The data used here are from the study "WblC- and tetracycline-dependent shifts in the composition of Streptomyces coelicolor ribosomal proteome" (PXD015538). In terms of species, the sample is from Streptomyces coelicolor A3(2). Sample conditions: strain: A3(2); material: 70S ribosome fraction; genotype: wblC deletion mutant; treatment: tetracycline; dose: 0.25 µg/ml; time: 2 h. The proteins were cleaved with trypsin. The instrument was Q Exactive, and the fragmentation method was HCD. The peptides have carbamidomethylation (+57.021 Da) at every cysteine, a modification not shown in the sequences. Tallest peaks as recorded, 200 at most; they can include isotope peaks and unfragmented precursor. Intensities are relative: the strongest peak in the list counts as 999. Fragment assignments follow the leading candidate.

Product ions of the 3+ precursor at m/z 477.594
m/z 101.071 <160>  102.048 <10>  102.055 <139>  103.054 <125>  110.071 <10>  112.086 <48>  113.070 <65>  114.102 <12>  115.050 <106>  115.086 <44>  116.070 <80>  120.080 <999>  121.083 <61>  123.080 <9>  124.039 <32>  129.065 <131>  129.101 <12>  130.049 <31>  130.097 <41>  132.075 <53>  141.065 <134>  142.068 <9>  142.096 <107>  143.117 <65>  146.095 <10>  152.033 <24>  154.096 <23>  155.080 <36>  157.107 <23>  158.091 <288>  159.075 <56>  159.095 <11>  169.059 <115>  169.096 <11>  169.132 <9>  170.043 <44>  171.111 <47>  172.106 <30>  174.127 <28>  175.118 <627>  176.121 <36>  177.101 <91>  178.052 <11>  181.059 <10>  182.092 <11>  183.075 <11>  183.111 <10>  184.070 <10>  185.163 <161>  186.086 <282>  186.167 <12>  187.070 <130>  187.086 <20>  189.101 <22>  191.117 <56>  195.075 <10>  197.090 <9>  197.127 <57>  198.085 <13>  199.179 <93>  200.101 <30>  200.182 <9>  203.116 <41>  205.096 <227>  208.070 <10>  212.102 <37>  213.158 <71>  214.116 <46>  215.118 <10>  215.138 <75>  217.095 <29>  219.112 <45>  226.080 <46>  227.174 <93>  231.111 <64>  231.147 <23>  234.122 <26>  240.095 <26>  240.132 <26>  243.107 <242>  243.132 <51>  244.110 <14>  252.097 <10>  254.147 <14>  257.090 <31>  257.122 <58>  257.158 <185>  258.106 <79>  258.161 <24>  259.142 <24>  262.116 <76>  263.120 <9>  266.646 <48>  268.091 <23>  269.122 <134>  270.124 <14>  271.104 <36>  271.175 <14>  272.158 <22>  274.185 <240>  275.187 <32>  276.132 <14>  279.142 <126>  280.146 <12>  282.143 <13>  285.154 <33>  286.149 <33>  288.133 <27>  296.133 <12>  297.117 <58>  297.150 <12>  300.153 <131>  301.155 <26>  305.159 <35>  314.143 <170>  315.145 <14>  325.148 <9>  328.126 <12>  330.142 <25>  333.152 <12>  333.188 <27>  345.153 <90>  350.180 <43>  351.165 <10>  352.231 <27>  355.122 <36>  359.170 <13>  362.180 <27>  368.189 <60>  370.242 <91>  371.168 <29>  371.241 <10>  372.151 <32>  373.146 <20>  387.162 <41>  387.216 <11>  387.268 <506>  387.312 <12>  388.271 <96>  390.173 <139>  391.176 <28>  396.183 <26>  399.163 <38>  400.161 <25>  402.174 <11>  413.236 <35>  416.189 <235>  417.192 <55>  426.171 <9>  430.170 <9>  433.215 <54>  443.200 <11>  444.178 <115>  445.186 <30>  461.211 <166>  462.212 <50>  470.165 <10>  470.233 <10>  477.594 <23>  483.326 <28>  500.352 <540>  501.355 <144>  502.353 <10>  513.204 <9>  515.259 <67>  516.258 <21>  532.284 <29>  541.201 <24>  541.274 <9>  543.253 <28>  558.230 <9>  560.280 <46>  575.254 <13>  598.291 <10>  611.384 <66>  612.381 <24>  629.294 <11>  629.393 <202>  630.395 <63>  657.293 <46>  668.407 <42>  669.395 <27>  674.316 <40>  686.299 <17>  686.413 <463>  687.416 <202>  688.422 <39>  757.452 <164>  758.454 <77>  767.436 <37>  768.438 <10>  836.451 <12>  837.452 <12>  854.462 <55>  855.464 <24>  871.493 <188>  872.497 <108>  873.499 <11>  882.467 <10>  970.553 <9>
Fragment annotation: 175.118 y1+; 274.185 y2+; 387.268 y3+; 500.352 y4+; 629.393 y5+; 686.413 y6+; 757.452 y7+; 871.493 y8+; 970.553 y9+; 205.096 b2+; 262.116 b3+; 390.173 b4+; 461.211 b5+; 560.280 b6+; 674.316 b7+; 157.107 y1-H2O+; 158.091 y1-NH3+; 257.158 y2-NH3+; 370.242 y3-NH3+; 483.326 y4-NH3+; 611.384 y5-H2O+; 668.407 y6-H2O+; 854.462 y8-NH3+; 187.086 b2-H2O+; 373.146 b4-NH3+; 443.200 b5-H2O+; 543.253 b6-NH3+; 657.293 b7-NH3+; 177.101 a2+; 234.122 a3+; 362.180 a4+; 433.215 a5+; 532.284 a6+; 477.594 parent+++; 115.050 GG internal; 129.065 AG internal; 143.117 AV-CO internal; 159.075 GE-CO internal; 169.059 GE-H2O internal; 171.111 AV internal; 172.106 QA-CO internal; 185.163 LV-CO internal; 186.086 GQ internal; 187.070 GE internal; 199.179 IL-CO internal; 200.101 QA internal; 213.158 LV internal; 214.116 VN internal; 215.138 EI-CO internal; 227.174 IL internal; 240.095 AGE-H2O internal; 243.107 GGQ internal; 243.132 EI internal; 257.122 GQA internal; 258.106 AGE internal; 282.143 GEI-H2O internal; 285.154 AVN internal; 300.153 GEI internal; 314.143 GGQA internal; 372.151 NAGE internal; 413.236 GEIL internal; 101.071 imm(Q); 102.055 imm(E); 112.086 imm(R-NH3); 120.080 imm(F); 121.083 imm(F) 13C; 159.095 y1-NH3+ 13C; 176.121 y1+ 13C; 186.167 LV-CO internal 13C; 200.182 IL-CO internal 13C; 215.118 VN internal 13C; 244.110 GGQ internal 13C; 258.161 y2-NH3+ 13C; 263.120 b3+ 13C; 275.187 y2+ 13C; 301.155 GEI internal 13C; 315.145 GGQA internal 13C; 388.271 y3+ 13C; 391.176 b4+ 13C; 462.212 b5+ 13C; 501.355 y4+ 13C; 502.353 y4+ 13C2; 630.395 y5+ 13C; 687.416 y6+ 13C; 688.422 y6+ 13C2; 758.454 y7+ 13C; 855.464 y8-NH3+ 13C; 872.497 y8+ 13C; 873.499 y8+ 13C2
ID: FGGQAVNAGEILVR
Confidence: 99%
Elemental formula: C63H103N19O19
Explained intensity: 73%
Bonds covered: 12 of 13
From protein: Large ribosomal subunit protein bL27 (rpmA, Q9L1I1)
Protein's organism: Streptomyces coelicolor
Order not fixed by the main ion series: F1-G2